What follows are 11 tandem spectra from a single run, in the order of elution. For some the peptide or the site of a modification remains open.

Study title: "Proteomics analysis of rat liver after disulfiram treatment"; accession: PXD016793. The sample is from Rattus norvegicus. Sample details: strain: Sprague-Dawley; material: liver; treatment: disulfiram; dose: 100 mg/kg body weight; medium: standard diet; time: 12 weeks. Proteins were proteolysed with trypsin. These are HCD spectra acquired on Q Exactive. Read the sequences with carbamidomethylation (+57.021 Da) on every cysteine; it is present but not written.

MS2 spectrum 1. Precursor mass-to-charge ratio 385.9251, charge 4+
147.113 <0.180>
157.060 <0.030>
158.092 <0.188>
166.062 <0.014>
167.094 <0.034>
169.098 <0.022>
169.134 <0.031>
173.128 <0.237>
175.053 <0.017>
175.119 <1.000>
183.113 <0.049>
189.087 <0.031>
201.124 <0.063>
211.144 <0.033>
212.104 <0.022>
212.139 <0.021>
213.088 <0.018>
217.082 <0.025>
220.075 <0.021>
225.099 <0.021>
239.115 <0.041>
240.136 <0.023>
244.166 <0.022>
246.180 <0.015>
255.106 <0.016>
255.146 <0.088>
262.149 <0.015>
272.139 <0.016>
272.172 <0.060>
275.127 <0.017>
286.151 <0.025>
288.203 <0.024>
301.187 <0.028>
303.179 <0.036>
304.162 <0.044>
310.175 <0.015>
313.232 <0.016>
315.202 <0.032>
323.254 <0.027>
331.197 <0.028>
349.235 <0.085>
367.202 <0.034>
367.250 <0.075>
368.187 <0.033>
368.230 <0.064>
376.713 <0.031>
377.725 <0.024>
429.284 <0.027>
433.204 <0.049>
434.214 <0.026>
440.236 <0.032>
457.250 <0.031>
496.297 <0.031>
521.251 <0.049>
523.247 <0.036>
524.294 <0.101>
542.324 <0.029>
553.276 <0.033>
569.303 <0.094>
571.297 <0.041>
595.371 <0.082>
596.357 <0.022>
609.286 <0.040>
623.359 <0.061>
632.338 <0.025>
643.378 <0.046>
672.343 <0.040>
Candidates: unassigned

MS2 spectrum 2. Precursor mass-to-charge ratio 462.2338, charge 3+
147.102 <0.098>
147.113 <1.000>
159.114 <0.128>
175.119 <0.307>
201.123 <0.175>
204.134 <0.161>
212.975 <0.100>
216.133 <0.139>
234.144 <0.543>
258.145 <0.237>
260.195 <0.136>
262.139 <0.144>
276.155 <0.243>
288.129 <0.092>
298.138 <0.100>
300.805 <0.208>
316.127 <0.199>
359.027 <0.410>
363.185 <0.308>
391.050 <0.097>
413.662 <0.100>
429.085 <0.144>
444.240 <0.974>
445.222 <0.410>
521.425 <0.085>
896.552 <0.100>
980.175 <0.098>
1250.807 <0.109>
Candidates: no reliable match

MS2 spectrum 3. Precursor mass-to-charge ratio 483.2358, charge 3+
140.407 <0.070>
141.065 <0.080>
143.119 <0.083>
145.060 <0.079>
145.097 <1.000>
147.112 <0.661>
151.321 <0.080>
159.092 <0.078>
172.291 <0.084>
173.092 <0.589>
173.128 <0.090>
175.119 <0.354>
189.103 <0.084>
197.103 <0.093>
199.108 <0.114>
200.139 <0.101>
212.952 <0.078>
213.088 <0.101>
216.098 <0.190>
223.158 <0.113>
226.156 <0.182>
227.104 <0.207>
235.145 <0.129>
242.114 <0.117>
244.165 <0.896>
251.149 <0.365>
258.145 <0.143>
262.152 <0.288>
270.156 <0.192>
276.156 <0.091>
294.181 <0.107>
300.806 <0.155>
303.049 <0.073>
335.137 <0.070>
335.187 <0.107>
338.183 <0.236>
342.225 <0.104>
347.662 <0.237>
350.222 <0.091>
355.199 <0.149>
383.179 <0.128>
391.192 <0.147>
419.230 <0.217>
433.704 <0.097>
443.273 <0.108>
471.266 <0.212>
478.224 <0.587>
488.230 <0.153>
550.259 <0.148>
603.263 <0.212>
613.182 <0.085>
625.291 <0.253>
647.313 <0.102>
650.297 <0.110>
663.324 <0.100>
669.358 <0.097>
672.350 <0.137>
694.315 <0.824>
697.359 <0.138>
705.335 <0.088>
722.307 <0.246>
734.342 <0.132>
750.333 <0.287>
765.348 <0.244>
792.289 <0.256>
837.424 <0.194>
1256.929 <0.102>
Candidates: unassigned

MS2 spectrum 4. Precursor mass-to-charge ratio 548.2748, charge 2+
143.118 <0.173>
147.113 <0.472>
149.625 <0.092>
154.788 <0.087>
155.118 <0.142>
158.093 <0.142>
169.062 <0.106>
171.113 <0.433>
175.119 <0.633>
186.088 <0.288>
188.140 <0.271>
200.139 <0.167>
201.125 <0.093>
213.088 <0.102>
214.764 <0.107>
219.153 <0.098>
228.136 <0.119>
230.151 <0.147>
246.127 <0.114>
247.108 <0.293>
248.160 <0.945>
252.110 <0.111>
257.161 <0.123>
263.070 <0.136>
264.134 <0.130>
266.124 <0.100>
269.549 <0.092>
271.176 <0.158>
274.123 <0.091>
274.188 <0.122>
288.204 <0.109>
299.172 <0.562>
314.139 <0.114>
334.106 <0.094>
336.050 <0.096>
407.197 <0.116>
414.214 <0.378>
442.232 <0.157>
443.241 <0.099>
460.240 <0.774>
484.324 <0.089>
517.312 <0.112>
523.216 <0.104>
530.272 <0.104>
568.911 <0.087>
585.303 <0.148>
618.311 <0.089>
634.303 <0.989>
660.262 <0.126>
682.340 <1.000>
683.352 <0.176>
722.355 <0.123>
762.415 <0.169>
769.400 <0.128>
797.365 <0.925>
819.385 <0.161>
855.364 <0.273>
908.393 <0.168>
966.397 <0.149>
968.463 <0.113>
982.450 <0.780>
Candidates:
* LGQYSSPDTK, 0.85
Monoisotopic mass: 1094.5244 Da; Precursor error: +9.7 ppm; Share of listed intensity explained: 49%; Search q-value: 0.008
Peak assignments: 143.118 is a2 | 147.113 is y1 | 158.093 is int(GQ-28) | 171.113 is b2 | 186.088 is int(GQ) | 213.088 is int(PD) | 230.151 is y2-18 | 248.160 is y2 | 271.176 is a3 | 299.172 is b3 | 442.232 is y4-18 | 460.240 is y4 | 634.303 is y6 | 797.365 is y7 | 908.393 is y8-17 | 982.450 is y9

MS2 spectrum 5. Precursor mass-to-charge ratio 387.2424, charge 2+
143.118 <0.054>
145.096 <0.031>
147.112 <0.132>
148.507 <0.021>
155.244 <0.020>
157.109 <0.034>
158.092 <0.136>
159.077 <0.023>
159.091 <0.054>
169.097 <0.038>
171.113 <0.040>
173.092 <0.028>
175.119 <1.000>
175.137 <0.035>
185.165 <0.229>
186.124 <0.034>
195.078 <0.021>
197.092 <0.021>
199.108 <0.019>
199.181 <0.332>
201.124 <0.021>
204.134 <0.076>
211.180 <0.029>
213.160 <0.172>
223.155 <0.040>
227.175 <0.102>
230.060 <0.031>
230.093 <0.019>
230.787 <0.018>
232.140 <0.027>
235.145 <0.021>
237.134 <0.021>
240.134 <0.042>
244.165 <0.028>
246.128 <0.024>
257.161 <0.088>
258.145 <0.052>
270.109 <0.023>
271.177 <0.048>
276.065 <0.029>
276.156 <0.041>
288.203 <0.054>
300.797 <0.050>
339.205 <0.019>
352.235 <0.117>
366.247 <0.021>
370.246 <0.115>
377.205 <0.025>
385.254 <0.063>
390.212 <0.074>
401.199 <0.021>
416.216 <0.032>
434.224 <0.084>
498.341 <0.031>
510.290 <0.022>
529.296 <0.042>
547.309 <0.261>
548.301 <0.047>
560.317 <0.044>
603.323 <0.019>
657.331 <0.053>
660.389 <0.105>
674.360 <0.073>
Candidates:
* LLLGTEK, 0.95
Monoisotopic mass: 772.4695 Da; Precursor error: +1.0 ppm; Share of listed intensity explained: 26%; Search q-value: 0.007
Peak assignments: 147.112 is y1 | 199.181 is a2 | 227.175 is b2 | 258.145 is y2-18 | 276.156 is y2 | 377.205 is y3 | 416.216 is y4-18 | 434.224 is y4 | 529.296 is y5-18 | 547.309 is y5 | 660.389 is y6

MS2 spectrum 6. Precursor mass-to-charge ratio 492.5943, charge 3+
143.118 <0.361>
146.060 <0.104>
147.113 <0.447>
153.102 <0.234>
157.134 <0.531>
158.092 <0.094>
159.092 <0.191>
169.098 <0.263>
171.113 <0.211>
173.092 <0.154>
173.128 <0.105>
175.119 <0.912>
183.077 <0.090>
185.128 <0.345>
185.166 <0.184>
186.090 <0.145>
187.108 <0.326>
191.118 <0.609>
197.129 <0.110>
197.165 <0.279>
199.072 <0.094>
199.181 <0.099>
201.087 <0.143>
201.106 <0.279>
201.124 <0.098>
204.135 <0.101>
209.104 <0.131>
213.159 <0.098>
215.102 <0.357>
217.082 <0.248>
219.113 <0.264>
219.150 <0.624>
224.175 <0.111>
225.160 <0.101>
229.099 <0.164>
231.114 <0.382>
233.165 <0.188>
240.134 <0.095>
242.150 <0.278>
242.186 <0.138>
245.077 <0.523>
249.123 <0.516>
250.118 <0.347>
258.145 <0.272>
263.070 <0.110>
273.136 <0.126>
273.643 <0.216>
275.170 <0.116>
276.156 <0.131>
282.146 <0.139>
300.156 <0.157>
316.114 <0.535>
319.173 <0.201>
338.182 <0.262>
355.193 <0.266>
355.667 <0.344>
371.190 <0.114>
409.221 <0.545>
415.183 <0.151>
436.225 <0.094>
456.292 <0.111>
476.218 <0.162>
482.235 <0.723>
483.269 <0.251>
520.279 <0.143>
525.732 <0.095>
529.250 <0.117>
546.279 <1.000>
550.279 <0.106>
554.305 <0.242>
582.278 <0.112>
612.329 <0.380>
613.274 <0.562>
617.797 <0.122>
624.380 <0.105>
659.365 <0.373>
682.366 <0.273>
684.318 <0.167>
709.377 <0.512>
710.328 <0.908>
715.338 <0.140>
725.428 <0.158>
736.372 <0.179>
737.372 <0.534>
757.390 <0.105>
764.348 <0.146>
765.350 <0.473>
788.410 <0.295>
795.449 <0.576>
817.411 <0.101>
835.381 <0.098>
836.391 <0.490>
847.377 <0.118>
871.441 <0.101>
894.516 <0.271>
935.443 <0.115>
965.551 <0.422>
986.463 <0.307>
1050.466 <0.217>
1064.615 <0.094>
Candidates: unknown

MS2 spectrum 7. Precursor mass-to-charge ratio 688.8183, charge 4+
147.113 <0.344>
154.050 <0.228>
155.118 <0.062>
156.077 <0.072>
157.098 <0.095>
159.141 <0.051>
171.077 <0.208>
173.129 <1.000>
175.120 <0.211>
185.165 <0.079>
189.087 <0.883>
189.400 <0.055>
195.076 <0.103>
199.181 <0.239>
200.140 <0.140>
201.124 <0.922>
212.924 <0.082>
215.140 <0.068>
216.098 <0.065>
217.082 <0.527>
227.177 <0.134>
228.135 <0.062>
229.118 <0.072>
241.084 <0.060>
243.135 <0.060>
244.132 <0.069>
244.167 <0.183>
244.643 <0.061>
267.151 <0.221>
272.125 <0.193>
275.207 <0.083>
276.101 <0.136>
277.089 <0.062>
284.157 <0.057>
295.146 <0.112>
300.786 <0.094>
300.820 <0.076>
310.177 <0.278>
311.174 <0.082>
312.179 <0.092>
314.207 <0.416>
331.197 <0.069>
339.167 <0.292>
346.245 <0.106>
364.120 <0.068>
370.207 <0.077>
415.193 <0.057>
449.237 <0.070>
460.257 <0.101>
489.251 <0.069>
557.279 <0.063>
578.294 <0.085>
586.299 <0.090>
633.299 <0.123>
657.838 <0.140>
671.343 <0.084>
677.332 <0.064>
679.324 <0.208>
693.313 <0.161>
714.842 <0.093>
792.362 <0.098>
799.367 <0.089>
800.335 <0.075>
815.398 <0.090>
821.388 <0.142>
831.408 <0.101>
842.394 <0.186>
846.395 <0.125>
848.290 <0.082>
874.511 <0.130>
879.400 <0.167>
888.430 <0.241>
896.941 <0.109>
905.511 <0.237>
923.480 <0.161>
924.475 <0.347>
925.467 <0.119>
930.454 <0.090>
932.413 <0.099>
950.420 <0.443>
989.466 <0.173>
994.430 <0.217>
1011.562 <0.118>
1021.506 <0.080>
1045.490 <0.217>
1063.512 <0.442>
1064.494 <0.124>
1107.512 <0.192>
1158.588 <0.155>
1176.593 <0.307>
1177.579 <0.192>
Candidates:
* SEM(ox)EM(ox)AHLYSLCDAAHAQTEVAKK, 0.80
Peak assignments: 147.113 is y1 | 189.087 is a2 | 217.082 is b2 | 275.207 is y2 | 346.245 is y3 | 364.120 is b3 | 714.842 is y13^2+ | 848.290 is b7 | 874.511 is y8 | 1011.562 is y9 | 1021.506 is y18^2+

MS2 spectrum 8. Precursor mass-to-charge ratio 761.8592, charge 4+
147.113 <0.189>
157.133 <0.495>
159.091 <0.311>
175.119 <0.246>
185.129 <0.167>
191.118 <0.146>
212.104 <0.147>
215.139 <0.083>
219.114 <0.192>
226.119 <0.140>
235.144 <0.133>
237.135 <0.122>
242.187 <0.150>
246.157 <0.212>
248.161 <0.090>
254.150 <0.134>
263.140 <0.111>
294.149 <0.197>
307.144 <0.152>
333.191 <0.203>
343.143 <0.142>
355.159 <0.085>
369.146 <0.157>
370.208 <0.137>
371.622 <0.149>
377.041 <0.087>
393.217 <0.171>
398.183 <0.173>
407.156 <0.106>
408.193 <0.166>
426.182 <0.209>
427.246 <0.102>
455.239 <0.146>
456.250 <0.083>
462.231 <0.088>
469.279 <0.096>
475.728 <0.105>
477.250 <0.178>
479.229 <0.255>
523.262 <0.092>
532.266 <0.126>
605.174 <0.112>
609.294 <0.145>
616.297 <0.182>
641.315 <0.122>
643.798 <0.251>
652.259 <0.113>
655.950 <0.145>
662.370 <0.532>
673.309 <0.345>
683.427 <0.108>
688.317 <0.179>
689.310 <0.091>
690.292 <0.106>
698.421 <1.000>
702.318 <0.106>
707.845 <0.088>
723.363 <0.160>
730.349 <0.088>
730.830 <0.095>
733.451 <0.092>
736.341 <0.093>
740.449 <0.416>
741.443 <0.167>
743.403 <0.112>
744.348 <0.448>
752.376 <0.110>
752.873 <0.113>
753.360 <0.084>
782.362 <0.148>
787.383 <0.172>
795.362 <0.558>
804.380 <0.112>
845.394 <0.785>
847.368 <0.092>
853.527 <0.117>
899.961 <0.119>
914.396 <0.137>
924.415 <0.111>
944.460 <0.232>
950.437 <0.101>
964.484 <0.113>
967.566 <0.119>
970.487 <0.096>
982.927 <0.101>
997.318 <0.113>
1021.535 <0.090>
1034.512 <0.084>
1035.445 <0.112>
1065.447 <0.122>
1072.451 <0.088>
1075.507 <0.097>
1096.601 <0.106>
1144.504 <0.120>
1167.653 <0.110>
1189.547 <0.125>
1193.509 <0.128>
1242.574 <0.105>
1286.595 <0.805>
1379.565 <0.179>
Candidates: not identified

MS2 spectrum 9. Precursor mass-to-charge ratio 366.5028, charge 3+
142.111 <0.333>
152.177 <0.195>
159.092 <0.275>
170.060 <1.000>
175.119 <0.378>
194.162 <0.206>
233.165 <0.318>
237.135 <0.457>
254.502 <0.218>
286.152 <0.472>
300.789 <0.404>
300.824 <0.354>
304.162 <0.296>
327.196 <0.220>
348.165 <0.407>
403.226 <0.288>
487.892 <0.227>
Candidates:
* ERSHHM(ox)ER, 0.35
Peak assignments: 175.119 is y1 | 286.152 is b2 | 304.162 is y2

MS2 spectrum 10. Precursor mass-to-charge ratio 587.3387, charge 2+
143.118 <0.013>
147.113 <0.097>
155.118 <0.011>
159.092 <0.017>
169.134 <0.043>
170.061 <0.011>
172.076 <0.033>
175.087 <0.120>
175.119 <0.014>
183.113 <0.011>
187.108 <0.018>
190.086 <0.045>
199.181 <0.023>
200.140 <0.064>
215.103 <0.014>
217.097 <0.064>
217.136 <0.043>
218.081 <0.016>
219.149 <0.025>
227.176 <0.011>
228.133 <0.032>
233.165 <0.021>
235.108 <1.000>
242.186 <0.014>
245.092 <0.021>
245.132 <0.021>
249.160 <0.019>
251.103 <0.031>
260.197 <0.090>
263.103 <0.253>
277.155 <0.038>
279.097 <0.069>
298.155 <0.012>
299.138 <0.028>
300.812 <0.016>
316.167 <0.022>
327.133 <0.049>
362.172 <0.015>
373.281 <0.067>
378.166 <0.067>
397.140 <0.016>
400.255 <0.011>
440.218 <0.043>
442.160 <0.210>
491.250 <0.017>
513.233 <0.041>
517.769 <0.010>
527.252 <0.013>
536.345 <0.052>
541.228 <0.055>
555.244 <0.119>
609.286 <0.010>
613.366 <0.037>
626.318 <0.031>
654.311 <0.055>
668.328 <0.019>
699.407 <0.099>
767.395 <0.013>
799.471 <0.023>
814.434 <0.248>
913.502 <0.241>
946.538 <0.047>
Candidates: unassigned
A peptide near this m/z would explain some peaks: DFVDYYLIK, charge 2, m/z 588.30; its peaks: 147.113 is y1 | 260.197 is y2 | 263.103 is b2 | 362.172 is b3 | 373.281 is y3 | 536.345 is y4 | 699.407 is y5 | 814.434 is y6 | 913.502 is y7

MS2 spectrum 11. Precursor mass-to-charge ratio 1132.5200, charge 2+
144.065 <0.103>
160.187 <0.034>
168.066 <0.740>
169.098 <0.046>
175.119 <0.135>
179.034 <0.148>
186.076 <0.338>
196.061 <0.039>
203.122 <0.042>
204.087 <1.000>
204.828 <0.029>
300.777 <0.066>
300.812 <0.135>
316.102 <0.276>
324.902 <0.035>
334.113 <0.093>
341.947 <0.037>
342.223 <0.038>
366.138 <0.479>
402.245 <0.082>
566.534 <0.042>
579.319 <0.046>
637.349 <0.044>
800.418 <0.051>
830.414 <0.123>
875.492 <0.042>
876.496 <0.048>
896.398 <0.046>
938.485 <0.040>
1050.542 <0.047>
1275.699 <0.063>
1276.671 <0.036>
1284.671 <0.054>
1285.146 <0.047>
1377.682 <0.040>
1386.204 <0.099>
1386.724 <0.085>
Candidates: unassigned